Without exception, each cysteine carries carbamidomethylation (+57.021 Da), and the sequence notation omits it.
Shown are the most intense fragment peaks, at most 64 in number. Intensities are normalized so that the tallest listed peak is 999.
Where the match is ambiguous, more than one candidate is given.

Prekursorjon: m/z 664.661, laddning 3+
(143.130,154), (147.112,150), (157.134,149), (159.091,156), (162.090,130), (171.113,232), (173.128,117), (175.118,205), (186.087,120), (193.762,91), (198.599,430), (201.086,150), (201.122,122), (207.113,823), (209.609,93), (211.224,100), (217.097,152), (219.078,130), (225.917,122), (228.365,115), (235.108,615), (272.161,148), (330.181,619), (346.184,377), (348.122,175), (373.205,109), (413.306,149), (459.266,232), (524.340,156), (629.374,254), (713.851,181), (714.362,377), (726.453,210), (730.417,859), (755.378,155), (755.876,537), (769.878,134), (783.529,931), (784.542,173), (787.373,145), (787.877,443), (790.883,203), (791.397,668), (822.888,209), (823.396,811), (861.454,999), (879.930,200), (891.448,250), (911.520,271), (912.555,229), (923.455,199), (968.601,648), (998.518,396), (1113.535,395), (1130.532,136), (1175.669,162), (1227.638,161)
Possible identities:
* FSLAM(ox)EAIDHMTGLLGNR: 99%
Chemical formula: C85H138N24O27S2
Matched intensity: 42%
Peak annotations: 175.118 is y1, 207.113 is a2, 217.097 is b2-H2O, 235.108 is b2, 272.161 is int(SLA), 330.181 is b3-H2O, 346.184 is y3, 348.122 is int(AM(ox)E), 459.266 is y4, 629.374 is y6, 713.851 is y13 2+, 730.417 is y7, 755.378 is y14-CH4SO 2+, 787.373 is y14 2+, 822.888 is y15 2+, 861.454 is y8, 998.518 is y9, 1113.535 is y10

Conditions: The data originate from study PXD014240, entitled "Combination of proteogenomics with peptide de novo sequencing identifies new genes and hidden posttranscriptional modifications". The sample derives from Sordaria macrospora. Recorded for this sample: strain: R19027 (wild type); genotype: wild type; genome: PRJNA391581; material: mycelium; time: 7 days; medium: BMM liquid medium; method: trypsin digestion, pH 8. The digest was prepared with trypsin.